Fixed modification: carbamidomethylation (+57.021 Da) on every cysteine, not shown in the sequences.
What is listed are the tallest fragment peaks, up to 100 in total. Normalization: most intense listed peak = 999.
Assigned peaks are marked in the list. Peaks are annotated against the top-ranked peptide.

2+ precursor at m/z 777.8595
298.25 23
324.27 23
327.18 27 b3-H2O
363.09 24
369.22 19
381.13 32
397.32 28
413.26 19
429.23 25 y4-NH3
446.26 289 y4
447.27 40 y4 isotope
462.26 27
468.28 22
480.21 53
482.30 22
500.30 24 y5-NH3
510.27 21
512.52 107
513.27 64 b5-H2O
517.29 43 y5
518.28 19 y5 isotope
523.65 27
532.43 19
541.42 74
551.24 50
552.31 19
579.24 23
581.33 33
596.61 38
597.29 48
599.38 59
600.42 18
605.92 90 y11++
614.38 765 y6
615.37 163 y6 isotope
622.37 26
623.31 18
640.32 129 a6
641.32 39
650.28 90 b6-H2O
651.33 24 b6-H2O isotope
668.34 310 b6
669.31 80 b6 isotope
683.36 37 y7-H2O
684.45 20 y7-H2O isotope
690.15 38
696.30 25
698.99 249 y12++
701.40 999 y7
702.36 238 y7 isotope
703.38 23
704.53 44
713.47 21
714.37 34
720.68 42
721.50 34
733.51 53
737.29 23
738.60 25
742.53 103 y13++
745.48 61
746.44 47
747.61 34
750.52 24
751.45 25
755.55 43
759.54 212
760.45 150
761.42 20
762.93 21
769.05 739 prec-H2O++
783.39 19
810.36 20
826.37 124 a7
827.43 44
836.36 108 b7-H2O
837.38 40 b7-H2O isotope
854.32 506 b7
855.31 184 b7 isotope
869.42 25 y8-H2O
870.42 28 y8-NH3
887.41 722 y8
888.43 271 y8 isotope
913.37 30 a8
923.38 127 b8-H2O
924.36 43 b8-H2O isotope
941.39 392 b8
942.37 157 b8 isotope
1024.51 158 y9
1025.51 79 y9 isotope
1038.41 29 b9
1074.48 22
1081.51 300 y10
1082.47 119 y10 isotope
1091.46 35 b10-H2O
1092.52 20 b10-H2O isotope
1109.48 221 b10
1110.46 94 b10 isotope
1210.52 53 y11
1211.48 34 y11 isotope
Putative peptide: ASWEGHWSPAPSSR (confidence 99%)
PTMs: none | Molecular formula: C69H95N21O21 | Monoisotopic mass: 1553.7011 Da | Mass error: +2.1 ppm | Intensity explained: 81% | Backbone bonds with an ion: 10 of 13 | Precursor neutral mass: 1553.704 Da

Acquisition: Synthetic tryptic peptide pools, 1 h LC gradient, Orbitrap Fusion Lumos, DDA with HCD, ion trap CID, ETD fragmentation methods. The sample: run type: standard; material: synthetic tryptic peptide pool. The data were collected using CID fragmentation. The fragment scans are low resolution (about ±0.5 m/z). Origin: chemical peptide synthesis.